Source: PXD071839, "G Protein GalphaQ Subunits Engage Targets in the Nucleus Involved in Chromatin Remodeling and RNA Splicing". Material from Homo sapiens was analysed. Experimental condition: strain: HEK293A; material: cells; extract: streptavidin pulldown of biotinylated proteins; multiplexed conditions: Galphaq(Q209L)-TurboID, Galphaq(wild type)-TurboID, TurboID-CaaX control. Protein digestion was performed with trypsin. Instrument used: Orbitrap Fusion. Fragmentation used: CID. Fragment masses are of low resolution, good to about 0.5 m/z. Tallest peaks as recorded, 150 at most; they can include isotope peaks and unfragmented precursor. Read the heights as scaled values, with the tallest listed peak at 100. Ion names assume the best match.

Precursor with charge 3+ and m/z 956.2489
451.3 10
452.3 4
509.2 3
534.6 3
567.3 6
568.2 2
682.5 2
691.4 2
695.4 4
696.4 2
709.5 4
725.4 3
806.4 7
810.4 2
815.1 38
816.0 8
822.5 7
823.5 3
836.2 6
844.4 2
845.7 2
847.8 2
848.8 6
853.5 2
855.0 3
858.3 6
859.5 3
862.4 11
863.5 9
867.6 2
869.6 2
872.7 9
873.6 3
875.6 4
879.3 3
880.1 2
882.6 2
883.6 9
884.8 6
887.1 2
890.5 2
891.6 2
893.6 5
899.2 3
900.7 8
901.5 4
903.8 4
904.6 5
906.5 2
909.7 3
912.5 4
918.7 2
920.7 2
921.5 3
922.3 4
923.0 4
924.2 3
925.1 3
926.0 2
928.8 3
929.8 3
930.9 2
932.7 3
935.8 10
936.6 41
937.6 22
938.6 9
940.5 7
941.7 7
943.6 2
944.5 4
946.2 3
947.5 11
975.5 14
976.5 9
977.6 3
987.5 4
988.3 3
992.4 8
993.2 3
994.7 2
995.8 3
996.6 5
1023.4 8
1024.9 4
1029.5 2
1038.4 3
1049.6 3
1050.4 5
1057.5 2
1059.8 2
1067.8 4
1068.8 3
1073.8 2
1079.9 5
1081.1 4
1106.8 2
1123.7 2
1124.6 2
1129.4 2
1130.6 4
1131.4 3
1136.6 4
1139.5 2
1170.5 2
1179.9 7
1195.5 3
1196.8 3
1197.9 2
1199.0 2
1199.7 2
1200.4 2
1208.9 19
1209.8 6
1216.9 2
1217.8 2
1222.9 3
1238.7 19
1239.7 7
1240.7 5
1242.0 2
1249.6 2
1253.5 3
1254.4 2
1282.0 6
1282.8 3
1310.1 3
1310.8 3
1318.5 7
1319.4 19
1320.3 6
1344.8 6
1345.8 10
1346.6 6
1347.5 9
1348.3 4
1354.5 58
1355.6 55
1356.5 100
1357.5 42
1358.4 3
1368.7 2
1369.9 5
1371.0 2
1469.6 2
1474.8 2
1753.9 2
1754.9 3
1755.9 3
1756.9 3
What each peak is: 451.3 -> y1, 883.6 -> y2, 1067.8 -> y4, 1196.8 -> y5, 815.1 -> y6²⁺, 872.7 -> y7²⁺, 1023.4 -> y10²⁺, 509.2 -> b2, 709.5 -> b4, 822.5 -> b5, 893.6 -> b6, 994.7 -> b7, 1123.7 -> b8, 1238.7 -> b9, 935.8 -> b12²⁺, 1208.9 -> b14²⁺, 452.3 -> y1+i, 823.5 -> b5+i, 884.8 -> y2+i, 1068.8 -> y4+i, 1197.9 -> y5+i, 1239.7 -> b9+i
Peptide call: [+304.2071]-GFSLLATEDK[+304.2071]EALK[+304.2071]K[+304.2071] (prob. 99%)
Mods: a TMTpro tag on the N-terminus, a TMTpro tag on K10, a TMTpro tag on K14 and a TMTpro tag on K15
Formula: C106[13C]28H224N22[15N]8O36
Source protein: Poly [ADP-ribose] polymerase 1 (PARP1, P09874)
Species: Homo sapiens
Neutral mass: 2865.725 Da